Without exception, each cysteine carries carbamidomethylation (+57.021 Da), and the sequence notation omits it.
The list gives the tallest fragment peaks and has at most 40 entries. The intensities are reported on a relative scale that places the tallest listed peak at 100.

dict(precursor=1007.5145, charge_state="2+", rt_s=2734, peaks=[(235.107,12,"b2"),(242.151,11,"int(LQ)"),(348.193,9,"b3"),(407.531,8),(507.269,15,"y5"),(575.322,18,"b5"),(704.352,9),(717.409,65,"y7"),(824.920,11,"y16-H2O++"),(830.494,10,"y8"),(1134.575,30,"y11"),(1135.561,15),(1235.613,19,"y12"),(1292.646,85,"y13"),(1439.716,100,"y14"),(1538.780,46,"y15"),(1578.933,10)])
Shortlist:
  SFLQVFGTGCSLPIGGFAR | very high, 99%
Modifications: only the fixed ones
Formula: C92H140N24O25S
Explained intensity: 91%
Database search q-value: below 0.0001
Taxon: Ferrimicrobium acidiphilum
Neutral mass: 2013.014 Da
Stretches of unproven order: S1-F2, G9-S11, P13-I14, G15-R19

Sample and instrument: Organism: Ferrimicrobium acidiphilum DSM 19497. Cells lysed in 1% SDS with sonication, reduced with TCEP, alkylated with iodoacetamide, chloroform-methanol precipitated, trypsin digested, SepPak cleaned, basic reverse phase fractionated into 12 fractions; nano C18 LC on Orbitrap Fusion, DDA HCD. Sample conditions: strain: DSM 19497; material: cells. Digestion of the proteins employed trypsin. The fragmentation method was HCD, and the measurements were made on Orbitrap Fusion.